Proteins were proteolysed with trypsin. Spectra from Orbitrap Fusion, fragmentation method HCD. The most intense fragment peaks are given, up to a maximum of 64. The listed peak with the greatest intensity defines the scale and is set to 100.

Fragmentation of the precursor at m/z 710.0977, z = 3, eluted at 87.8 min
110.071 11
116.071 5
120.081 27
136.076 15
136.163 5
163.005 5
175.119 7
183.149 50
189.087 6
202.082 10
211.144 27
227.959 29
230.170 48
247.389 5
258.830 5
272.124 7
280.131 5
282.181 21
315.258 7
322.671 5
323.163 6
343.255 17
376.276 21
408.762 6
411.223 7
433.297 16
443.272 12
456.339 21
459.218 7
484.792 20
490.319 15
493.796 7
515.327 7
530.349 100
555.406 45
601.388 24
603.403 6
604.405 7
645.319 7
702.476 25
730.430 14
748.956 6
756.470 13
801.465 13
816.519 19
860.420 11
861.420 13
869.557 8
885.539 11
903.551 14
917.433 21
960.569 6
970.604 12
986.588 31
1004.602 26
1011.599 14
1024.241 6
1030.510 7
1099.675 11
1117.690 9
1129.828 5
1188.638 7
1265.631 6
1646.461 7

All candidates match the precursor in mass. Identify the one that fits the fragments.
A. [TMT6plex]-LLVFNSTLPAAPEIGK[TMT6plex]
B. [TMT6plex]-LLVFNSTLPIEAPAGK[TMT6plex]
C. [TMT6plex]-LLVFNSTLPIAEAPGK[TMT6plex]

C - [TMT6plex]-LLVFNSTLPIAEAPGK[TMT6plex]. Matching b and y ions: 11 for A, 13 for B and 15 for C.

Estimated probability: 0.99
Ion assignments:
| m/z | ion |
|---|---|
| 120.081 | imm. F |
| 183.149 | LP-CO internal |
| 189.087 | ST internal |
| 202.082 | NS internal |
| 211.144 | LP internal |
| 230.170 | whole tag |
| 272.124 | AEA internal |
| 282.181 | PIA internal |
| 315.258 | a1 |
| 343.255 | b1 |
| 376.276 | y1 |
| 411.223 | PIAE internal |
| 433.297 | y2 |
| 456.339 | b2 |
| 530.349 | y3 |
| 555.406 | b3 |
| 601.388 | y4 |
| 702.476 | b4 |
| 730.430 | y5 |
| 801.465 | y6 |
| 816.519 | b5 |
| 885.539 | b6-H2O |
| 903.551 | b6 |
| 986.588 | b7-H2O |
| 1004.602 | b7 |
| 1011.599 | y8 |
| 1099.675 | b8-H2O |
| 1117.690 | b8 |